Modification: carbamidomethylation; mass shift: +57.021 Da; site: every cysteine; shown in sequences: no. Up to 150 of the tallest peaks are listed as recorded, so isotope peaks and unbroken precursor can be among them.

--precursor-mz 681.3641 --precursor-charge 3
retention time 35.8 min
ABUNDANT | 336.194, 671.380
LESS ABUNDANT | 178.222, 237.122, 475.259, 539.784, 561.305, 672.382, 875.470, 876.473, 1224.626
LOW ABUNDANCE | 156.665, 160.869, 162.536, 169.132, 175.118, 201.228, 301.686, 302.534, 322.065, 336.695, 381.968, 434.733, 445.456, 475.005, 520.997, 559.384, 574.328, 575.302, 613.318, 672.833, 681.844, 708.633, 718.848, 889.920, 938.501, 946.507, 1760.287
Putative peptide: LLDRPTNGAGTAGFPVVSGGR (fairly high)
Chemical formula: C88H144N28O28
Cleavages seen: 8 of 20
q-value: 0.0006
Order not fixed by the main ion series: L1-A9, G10-T11, V17-G20
Explained peaks:
- 175.118: y1+
- 336.194: y7++
- 336.695: y7++ M+1
- 475.259: y5+
- 539.784: b11-H2O++
- 574.328: y6+
- 575.302: b12-H2O++
- 671.380: y7+
- 672.382: y7+ M+1
- 875.470: y9+
- 876.473: y9+ M+1
- 938.501: b9+
- 946.507: y10+
- 1224.626: b13+

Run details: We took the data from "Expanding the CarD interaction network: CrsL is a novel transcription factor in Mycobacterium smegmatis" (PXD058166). Sample: Mycolicibacterium smegmatis. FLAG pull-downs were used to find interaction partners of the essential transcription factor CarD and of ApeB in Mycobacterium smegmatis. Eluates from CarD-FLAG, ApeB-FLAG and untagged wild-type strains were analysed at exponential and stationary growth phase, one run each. Recorded for this sample: material: cells; genotype: CarD-FLAG; treatment: anhydrotetracycline induction; dose: 1 ng/mL anhydrotetracycline; time: exponential phase (6 h); medium: Middlebrook 7H9 with 0.2% glycerol and 0.05% Tween 80; extract: anti-FLAG immunoprecipitation eluate. The proteins underwent trypsin digestion. The spectra come from Orbitrap Fusion Lumos, and fragmentation was by HCD.